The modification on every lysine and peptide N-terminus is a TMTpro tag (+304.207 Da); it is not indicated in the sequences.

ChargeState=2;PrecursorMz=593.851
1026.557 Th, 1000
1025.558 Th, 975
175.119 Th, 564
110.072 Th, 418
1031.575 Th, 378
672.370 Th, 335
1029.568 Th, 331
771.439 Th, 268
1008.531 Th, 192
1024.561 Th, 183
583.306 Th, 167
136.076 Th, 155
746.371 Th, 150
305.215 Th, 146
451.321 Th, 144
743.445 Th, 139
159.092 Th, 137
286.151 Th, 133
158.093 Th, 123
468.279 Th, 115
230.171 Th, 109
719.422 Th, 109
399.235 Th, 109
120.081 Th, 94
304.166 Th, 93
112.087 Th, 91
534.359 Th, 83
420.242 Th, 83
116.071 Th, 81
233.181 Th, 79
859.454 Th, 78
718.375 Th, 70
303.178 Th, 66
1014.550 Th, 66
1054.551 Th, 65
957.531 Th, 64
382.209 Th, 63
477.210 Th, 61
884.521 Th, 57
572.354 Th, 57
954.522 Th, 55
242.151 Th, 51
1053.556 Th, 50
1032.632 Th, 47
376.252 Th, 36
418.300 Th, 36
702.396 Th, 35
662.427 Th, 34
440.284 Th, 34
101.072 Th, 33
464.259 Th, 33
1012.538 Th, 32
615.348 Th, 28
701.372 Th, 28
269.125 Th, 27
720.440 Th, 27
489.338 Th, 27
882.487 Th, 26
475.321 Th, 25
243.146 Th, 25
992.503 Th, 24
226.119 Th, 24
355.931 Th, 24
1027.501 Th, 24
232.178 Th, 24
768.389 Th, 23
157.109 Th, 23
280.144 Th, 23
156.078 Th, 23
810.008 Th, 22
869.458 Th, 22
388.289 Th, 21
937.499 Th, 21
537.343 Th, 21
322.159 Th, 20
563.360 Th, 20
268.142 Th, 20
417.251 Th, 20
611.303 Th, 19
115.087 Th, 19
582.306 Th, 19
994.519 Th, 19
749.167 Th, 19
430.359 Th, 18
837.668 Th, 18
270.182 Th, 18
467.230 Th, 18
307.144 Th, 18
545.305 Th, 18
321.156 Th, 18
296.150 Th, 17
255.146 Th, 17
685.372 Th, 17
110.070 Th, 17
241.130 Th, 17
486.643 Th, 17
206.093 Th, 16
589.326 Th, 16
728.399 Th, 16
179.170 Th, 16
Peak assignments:
175.119	y1+ +R
303.178	y2+ +Q
572.354	y5+ +GVL
719.422	y6+ +F
468.279	b1+ +Y
615.348	b2+ +F
672.370	b3+ +G
771.439	b4+ +V
884.521	b5+ +L
157.109	y1-H2O+
158.093	y1-NH3+
286.151	y2-NH3+
399.235	y3-NH3+
702.396	y6-NH3+
440.284	a1+
743.445	a4+
270.182	internal GVL
304.166	internal FGV
417.251	internal FGVL
101.072	Imm-Q
112.087	Imm-R-NH3
120.081	Imm-F
136.076	Imm-Y
305.215	tag ion
Suggested sequence: YFGVLQR [99%]
Modified residues: only the fixed ones | Theoretical neutral mass: 1185.6831 Da | Backbone bonds with an ion: 6 of 6 | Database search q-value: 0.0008 | Source protein: Nurim (Nrm, Q8VC65) | Protein positions: 92-98 | Measured neutral mass: 1185.687 Da | Residues the ladder does not order: none

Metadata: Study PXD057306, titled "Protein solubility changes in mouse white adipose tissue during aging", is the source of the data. Sampled organism(s): Mus musculus. Sample details: run type: fraction series; material: white adipose tissue; fraction: basic pH reverse phase fraction 40. Digest: trypsin. Recorded with HCD fragmentation (instrument: Q Exactive HF).